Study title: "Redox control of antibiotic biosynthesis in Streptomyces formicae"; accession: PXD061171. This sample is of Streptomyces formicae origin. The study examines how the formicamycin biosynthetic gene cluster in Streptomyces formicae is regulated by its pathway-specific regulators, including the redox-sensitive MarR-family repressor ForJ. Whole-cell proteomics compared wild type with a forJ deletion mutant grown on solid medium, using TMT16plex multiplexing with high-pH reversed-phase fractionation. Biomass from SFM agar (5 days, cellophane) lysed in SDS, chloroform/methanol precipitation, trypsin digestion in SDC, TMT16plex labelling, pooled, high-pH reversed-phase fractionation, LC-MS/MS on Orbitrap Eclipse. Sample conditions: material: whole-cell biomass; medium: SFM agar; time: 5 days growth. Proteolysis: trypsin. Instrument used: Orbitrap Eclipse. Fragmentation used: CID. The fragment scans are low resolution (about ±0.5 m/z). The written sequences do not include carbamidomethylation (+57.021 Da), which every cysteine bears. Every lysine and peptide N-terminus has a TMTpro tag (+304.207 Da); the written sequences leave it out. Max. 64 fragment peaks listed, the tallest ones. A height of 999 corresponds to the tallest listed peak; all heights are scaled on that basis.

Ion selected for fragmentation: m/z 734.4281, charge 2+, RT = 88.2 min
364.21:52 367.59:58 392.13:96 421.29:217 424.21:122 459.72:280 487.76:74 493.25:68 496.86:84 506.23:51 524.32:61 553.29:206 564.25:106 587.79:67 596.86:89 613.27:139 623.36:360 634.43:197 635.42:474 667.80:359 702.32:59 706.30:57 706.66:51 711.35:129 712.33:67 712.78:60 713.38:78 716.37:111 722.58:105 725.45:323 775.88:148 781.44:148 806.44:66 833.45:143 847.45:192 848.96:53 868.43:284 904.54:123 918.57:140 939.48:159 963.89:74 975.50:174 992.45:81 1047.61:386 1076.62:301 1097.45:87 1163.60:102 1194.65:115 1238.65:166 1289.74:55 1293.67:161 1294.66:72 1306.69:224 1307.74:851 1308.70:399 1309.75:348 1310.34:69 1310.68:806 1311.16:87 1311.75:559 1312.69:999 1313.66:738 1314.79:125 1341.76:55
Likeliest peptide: STAAVIAEFVR
Confidence: 99%
Close rivals: none close
Modified residues: only the fixed ones
Elemental formula: C60[13C]7H111N15[15N]2O19
Monoisotopic mass: 1466.8418 Da
Share of listed intensity explained: 26%
Backbone bonds with an ion: 9 of 10
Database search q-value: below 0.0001
Protein match: TerD domain-containing protein (KY5_5934c, A0A291QH69)
Species: Streptomyces formicae
Neutral mass: 1466.842 Da
Fragment matches: 421.29 [y3], 833.45 [y7], 904.54 [y8], 975.50 [y9], 1076.62 [y10], 392.13 [b1], 493.25 [b2], 564.25 [b3], 635.42 [b4], 847.45 [b6], 918.57 [b7], 1047.61 [b8], 1194.65 [b9], 1293.67 [b10], 364.21 [a1], 716.37 [y6-H2O or b5-H2O], 725.45 [precursor-H2O++], 1294.66 [b10 isotope]